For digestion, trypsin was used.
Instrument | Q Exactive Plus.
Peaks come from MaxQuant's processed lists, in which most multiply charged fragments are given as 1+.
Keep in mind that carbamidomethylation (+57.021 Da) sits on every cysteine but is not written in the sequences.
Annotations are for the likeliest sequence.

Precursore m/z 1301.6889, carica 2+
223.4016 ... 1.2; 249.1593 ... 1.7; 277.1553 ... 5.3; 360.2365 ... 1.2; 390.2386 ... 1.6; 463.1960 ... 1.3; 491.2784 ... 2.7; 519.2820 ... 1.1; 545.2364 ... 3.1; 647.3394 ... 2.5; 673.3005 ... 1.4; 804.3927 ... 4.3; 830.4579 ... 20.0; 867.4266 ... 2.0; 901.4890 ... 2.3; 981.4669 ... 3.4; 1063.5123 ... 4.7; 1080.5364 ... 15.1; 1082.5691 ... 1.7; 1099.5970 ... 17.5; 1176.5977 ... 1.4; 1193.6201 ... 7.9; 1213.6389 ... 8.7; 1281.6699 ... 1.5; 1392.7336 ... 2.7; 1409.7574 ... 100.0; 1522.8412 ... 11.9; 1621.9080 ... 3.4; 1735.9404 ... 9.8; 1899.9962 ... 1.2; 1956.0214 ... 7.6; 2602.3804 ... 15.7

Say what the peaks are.
y3 +GRK 360.2365; y4 +M 491.2784; y7 +PEI 830.4579; y8 +A 901.4890; y10 +PT 1099.5970; y11 +N 1213.6389; y13 +PV 1409.7574; y14 +I 1522.8412; y15 +V 1621.9080; y16 +N 1735.9404; y18 +GY 1956.0214; b2 +YL 277.1553; b3 +I 390.2386; b4 +E 519.2820; b5 +Q 647.3394; b7 +GY 867.4266; b8 +N 981.4669; b9 +V 1080.5364; b10 +I 1193.6201; y10-NH3 1082.5691; y13-NH3 1392.7336; b9-NH3 1063.5123; b10-NH3 1176.5977; a2 249.1593; p 2602.3804; int QGYN 463.1960

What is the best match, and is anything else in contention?
YLIEQGYNVIPVNPTAPEIMGRK
Probability: 99%

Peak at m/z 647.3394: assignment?
Assignment for m/z 647.3394: b5, i.e. the first 5 residues (YLIEQ), charge 1+.

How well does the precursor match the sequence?
Error +0.3 ppm vs. calculated m/z 1301.6885.